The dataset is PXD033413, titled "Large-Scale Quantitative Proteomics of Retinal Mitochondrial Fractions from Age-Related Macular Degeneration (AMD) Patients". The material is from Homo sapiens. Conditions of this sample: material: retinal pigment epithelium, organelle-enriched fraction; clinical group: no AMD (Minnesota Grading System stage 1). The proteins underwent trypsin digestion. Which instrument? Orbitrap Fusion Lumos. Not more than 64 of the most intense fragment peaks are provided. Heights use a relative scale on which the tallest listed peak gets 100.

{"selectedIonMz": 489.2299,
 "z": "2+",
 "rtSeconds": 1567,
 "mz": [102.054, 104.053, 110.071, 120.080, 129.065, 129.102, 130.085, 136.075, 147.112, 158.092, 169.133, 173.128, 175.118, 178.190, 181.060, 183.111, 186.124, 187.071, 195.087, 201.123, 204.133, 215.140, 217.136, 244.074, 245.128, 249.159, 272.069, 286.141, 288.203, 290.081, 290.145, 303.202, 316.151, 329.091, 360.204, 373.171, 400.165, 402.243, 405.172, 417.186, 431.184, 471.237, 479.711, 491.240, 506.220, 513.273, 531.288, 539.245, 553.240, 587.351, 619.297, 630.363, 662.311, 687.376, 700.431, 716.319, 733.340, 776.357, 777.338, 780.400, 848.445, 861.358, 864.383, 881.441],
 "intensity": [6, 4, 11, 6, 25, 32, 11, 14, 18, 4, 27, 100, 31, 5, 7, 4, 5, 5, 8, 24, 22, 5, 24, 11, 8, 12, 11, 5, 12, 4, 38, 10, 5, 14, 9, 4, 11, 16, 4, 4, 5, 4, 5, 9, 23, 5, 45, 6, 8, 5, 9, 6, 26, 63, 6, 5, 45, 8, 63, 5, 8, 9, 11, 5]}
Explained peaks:
* 102.054 = a1
* 158.092 = y1-NH3
* 175.118 = y1
* 272.069 = b2-H2O
* 286.141 = internal-GVE
* 288.203 = y2
* 290.081 = b2
* 329.091 = b3-H2O
* 402.243 = y3
* 513.273 = y4-H2O
* 531.288 = y4
* 630.363 = y5
* 687.376 = y6
Matches:
* EC[+57.0215]GVENIR as its M+1 isotope, 90%
Intensity explained: 23%; Backbone bonds with an ion: 6 of 7
Apparently also in the isolation window: SLDGSVDER (2+, m/z 489.23): b2 201.123, b3 316.151, b4 373.171, y6 662.311, y7 777.338